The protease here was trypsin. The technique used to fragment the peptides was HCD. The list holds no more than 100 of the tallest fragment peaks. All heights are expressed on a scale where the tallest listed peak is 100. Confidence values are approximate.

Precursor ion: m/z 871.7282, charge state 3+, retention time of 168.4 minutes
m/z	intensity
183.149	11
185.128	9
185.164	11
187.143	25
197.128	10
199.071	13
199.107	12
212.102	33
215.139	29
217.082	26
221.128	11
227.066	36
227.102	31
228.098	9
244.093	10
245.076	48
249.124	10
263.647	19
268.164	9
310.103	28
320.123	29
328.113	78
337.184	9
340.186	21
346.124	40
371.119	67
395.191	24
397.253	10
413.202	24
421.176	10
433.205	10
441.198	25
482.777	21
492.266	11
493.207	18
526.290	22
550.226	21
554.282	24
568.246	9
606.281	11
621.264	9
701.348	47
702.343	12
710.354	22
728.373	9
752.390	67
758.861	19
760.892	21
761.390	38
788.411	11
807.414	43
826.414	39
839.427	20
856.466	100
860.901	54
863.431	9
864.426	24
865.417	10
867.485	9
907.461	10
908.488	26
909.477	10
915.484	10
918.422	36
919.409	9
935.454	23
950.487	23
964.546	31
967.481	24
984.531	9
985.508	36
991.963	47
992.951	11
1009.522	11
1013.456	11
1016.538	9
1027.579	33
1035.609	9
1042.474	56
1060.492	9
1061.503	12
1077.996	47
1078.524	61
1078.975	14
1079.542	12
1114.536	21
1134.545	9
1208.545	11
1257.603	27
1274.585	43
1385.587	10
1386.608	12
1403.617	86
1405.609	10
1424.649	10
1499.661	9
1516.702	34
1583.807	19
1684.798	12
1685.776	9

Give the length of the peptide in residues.
Its length is 22 residues.

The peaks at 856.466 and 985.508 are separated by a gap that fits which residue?
A difference of 129.042 is observed; it matches glutamate (E), residue mass 129.043.

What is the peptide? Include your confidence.
EDTLATFDGFIEC[Carbamidomethyl]EEPNNRLDK
Confidence: 99%

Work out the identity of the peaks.
856.466 → y(7)+
985.508 → y(8)+
1114.536 → y(9)+
1274.585 → y(10)+
1403.617 → y(11)+
1516.702 → y(12)+
758.861 → y(12)++
860.901 → y(14)++
918.422 → y(15)++
991.963 → y(16)++
1042.474 → y(17)++
1077.996 → y(18)++
1134.545 → y(19)++
245.076 → b(2)+
346.124 → b(3)+
1499.661 → b(13)+
839.427 → y(7)-NH3+
967.481 → y(8)-H2O+
1385.587 → y(11)-H2O+
1386.608 → y(11)-NH3+
227.066 → b(2)-H2O+
328.113 → b(3)-H2O+
441.198 → b(4)-H2O+
217.082 → a(2)+
320.123 → int FDG
421.176 → int TFDG

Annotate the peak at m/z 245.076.
Assignment for m/z 245.076: b(2)+, i.e. the first 2 residues (ED), charge 1+.

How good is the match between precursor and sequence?
Calc. m/z 871.7306, error -2.8 ppm.